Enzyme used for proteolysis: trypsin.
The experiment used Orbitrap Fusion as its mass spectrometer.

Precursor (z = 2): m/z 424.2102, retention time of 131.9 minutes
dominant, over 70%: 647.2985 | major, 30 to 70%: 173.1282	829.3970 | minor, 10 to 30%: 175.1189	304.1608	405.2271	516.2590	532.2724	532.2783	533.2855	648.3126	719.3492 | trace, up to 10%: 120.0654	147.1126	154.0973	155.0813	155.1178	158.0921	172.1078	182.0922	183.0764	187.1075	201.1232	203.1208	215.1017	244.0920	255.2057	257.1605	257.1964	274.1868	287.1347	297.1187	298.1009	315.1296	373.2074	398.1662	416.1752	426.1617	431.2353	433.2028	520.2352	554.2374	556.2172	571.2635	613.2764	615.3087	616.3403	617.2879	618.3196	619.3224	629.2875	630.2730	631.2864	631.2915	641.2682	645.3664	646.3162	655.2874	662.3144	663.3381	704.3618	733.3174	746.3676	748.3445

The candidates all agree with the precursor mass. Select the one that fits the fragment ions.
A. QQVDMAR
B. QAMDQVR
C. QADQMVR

Answer: C

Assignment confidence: almost certain, 99%
Marked peaks: 158.0921 [y1-NH3], 172.1078 [a2], 175.1189 [y1], 182.0922 [b2-H2O], 183.0764 [b2-NH3], 257.1605 [y2-NH3], 274.1868 [y2], 287.1347 [a3], 297.1187 [b3-H2O], 298.1009 [b3-NH3], 315.1296 [b3], 405.2271 [y3], 426.1617 [b4-NH3], 516.2590 [y4-NH3], 533.2855 [y4], 556.2172 [b5-H2O], 631.2864 [y5-NH3], 648.3126 [y5], 655.2874 [b6-H2O], 719.3492 [y6]